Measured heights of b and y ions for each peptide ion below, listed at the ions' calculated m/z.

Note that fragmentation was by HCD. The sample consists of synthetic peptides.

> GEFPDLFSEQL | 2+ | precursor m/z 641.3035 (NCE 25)
132.102 100 y1
187.071 45 b2
260.160 30 y2
334.140 42 b3
476.235 28 y4
623.304 27 y5
659.304 58 b6
806.372 60 b7
948.467 91 y8
1095.536 16 y9

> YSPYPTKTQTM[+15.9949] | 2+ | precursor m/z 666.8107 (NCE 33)
166.053 11 y1
251.103 7 b2
267.101 10 y2
348.155 6 b3
395.159 3 y3
411.705 29 y7 2+
493.237 7 y8 2+
496.207 5 y4
511.219 1 b4
541.763 6 y9 2+
585.279 2 y10 2+
624.302 6 y5
725.350 7 y6
822.403 100 y7
985.466 8 y8
1066.520 1 b9
1082.519 7 y9
1167.568 1 b10
1169.551 1 y10

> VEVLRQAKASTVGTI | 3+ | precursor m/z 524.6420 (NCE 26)
132.102 100 y1
229.118 46 b2
233.150 35 y2
290.171 9 y3
328.187 16 b3
592.343 12 b11 2+
641.878 35 b12 2+
670.388 34 b13 2+
672.404 37 y13 2+
720.912 43 b14 2+
736.925 18 y14 2+
796.468 19 b7

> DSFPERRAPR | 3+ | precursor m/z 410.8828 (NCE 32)
175.119 22 y1
203.066 25 b2
250.159 16 y4 2+
272.172 13 y2
328.209 81 y5 2+
343.209 20 y3
350.135 2 b3
392.730 5 y6 2+
441.257 100 y7 2+
444.720 6 b7 2+
447.187 1 b4
499.310 8 y4
514.791 23 y8 2+
558.307 13 y9 2+

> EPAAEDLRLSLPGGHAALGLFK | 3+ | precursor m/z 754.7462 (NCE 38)
147.113 100 y1
227.103 12 b2
294.181 97 y2
407.265 8 y3
428.756 30 y8 2+
457.266 11 y9 2+
464.287 55 y4
485.777 11 y10 2+
534.303 62 y11 2+
577.371 36 y5
648.408 56 y6
719.445 65 y7
772.397 9 b15 2+
807.915 8 b16 2+
825.496 20 y16 2+
843.434 6 b17 2+
913.525 10 y9
947.531 7 y18 2+
970.547 35 y10
983.049 13 y19 2+
1018.568 22 y20 2+
1067.600 68 y11
1195.632 7 b11
1406.727 8 b14

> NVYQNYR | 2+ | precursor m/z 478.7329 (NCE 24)
175.119 2 y1
214.119 26 b2
290.646 1 y4 2+
338.182 1 y2
372.177 7 y5 2+
377.182 4 b3
421.711 3 y6 2+
452.225 7 y3
505.241 1 b4
580.284 18 y4
743.347 100 y5
842.416 2 y6

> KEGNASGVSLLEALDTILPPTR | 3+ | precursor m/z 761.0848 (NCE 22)
175.119 1 y1
373.219 2 y3
470.272 100 y4
500.246 2 b5
583.356 20 y5
593.309 2 b12 2+
628.828 9 b13 2+
685.370 4 b14 2+
696.440 5 y6
742.883 7 b15 2+
743.368 11 b8
793.407 17 b16 2+
797.488 4 y7
849.949 15 b17 2+
906.491 24 b18 2+
912.515 9 y8
943.484 3 b10
1025.599 3 y9
1056.568 3 b11
1096.636 2 y10
1256.648 2 b13

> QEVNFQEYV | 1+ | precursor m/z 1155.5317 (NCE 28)
258.108 100 b2
357.177 55 b3
471.220 43 b4
538.251 22 y4
618.288 70 b5
746.347 27 b6
875.389 36 b7
1038.453 13 b8

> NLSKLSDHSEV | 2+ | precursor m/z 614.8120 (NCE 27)
228.134 65 b2
315.166 9 b3
334.161 6 y3
448.235 21 b8 2+
457.733 4 y8 2+
471.220 16 y4
491.751 47 b9 2+
501.249 32 y9 2+
556.273 100 b10 2+
557.791 13 y10 2+
586.247 5 y5
673.279 26 y6
758.404 14 b7
786.363 32 y7
895.463 27 b8
914.458 23 y8
982.495 5 b9
1001.490 94 y9

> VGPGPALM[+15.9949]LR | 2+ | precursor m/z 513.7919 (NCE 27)
157.097 1 b2
175.119 1 y1
254.150 1 b3
288.203 1 y2
311.171 5 b4
358.710 12 y6 2+
387.221 4 y7 2+
408.224 1 b5
435.238 2 y3
435.747 100 y8 2+
464.258 33 y9 2+
479.261 1 b6
548.323 2 y4
592.345 1 b7
619.360 1 y5
716.412 14 y6
739.381 1 b8
773.434 8 y7
852.465 1 b9
870.487 2 y8
927.508 2 y9

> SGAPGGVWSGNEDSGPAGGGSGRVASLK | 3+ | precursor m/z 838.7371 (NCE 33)
145.061 33 b2
147.113 37 y1
216.098 15 b3
260.197 14 y2
313.151 11 b4
347.229 20 y3
427.194 14 b6
494.780 21 y11 2+
526.262 19 b7
578.825 35 y13 2+
607.336 17 y14 2+
650.852 42 y15 2+
708.365 18 y16 2+
712.341 14 b8
829.908 66 y18 2+
858.419 65 y19 2+
874.510 18 y9
901.935 89 y20 2+
931.532 29 y10
988.553 54 y11
994.975 100 y21 2+
1044.509 14 y22 2+
1073.020 33 y23 2+
1101.530 41 y24 2+
1150.057 22 y25 2+
1156.643 40 y13
1213.665 19 y14

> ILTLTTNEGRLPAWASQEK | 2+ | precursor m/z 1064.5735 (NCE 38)
147.113 23 y1
227.175 100 b2
276.155 29 y2
328.223 73 b3
404.214 14 y3
441.307 4 b4
491.246 61 y4
542.355 3 b5
562.283 41 y5
748.362 18 y6
819.400 3 y7
844.424 8 y15 2+
886.488 3 b8
900.966 3 y16 2+
916.452 35 y8
951.489 16 y17 2+
1029.536 7 y9
1099.611 34 b10
1212.695 14 b11
1242.659 27 y11
1371.702 4 y12
1380.785 18 b13
1485.745 15 y13
1566.864 4 b14
1586.792 16 y14
1637.901 4 b15
1687.840 16 y15

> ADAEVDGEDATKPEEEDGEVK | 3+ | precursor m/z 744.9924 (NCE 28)
147.113 10 y1
187.071 32 b2
246.181 14 y2
258.108 40 b3
387.151 28 b4
432.245 8 y4
516.230 6 y9 2+
666.320 7 y12 2+
723.833 19 y13 2+
816.865 48 y15 2+
874.379 100 y16 2+
923.913 91 y17 2+
988.434 25 y18 2+
1023.953 21 y19 2+
1031.453 45 y9
1081.466 8 y20 2+
1159.548 7 y10